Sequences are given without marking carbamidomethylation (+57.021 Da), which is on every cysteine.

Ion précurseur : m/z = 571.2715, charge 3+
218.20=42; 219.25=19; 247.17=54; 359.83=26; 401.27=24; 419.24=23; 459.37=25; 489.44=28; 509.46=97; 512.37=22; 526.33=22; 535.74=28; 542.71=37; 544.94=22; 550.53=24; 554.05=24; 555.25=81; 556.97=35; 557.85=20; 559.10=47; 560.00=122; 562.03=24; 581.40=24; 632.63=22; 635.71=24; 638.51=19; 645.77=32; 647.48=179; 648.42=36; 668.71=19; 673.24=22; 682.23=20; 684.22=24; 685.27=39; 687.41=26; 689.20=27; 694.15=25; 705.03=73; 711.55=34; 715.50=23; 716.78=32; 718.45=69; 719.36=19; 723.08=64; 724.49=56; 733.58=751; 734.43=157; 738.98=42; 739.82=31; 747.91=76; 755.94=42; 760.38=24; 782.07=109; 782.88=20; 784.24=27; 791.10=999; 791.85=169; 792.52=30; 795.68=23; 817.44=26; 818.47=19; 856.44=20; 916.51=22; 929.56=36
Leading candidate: MDGDYLTVVHSFEAK
Probability correct: 99%
Not ruled out: -
Modified residues: none
Molecular formula: C76H114N18O25S
Calculated monoisotopic mass: 1710.7923 Da
Error: +0.2 ppm
Share of listed intensity explained: 59%
Labelled peaks:
m/z 791.10: y14(2+)
m/z 733.58: y13(2+)
m/z 647.48: y11(2+)
m/z 782.07: y14-H2O(2+)
m/z 509.46: y9(2+)
m/z 747.91: b13(2+)
m/z 705.03: y12(2+)
m/z 718.45: y6
m/z 247.17: b2
m/z 218.20: y2
m/z 817.44: y7
m/z 581.40: y5
m/z 419.24: b4
m/z 916.51: y8
m/z 719.36: y6 M+1

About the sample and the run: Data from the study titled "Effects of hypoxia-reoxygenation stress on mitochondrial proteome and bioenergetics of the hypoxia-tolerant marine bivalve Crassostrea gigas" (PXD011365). This sample is of Magallana gigas origin. Sample conditions: material: gill mitochondria; extract: phosphoprotein-enriched mitochondrial proteins. The proteins underwent trypsin digestion. Fragment masses are of low resolution, good to about 0.5 m/z.